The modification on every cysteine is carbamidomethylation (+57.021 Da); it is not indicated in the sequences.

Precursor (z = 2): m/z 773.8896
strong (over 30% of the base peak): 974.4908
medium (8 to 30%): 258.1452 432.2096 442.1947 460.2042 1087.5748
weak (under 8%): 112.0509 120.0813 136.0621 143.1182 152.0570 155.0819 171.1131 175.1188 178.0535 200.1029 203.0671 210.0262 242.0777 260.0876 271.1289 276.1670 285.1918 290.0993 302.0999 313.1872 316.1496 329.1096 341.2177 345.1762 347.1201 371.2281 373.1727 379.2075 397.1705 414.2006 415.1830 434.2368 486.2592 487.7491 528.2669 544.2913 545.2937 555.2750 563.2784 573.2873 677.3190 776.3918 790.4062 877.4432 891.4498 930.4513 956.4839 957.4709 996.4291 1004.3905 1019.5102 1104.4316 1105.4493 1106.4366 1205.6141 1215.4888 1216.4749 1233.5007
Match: SDSGLLPTNVEGTTR (prob. 99%)
PTMs: none | Molecular formula: C63H107N19O26 | Monoisotopic mass: 1545.7635 Da | Error: +0.8 ppm | Observed mass: 1545.765 Da | Order taken from the database: S1-D2, N9-V10, G12-T13
Fragment ions:
175.1188	y(1)
203.0671	b(2)
242.0777	internal DSG-H2O
258.1452	internal SGL
260.0876	internal DSG
276.1670	y(2)
290.0993	b(3)
329.1096	b(4)-H2O
347.1201	b(4)
371.2281	internal SGLL
373.1727	internal DSGL
432.2096	a(5)
434.2368	y(4)
442.1947	b(5)-H2O
460.2042	b(5)
487.7491	y(9)++
544.2913	y(10)++
545.2937	a(6)
555.2750	b(6)-H2O
563.2784	y(5)
573.2873	b(6)
776.3918	y(7)
877.4432	y(8)
956.4839	y(9)-H2O
957.4709	y(9)-NH3
974.4908	y(9)
1087.5748	y(10)
Probably mixed in: GIGDSVQTLNSSVDR, charge 2, m/z 774.39; its peaks: b(2) 171.1131, y(6) 677.3190, y(7) 790.4062, y(8) 891.4498, y(9) 1019.5102, y(11) 1205.6141

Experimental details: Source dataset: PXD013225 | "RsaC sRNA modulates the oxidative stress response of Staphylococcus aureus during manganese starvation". The biological material was derived from Staphylococcus aureus. The sample: material: cytoplasmic proteins; method: label-free nanoLC-MS/MS. Protein digestion was performed with trypsin.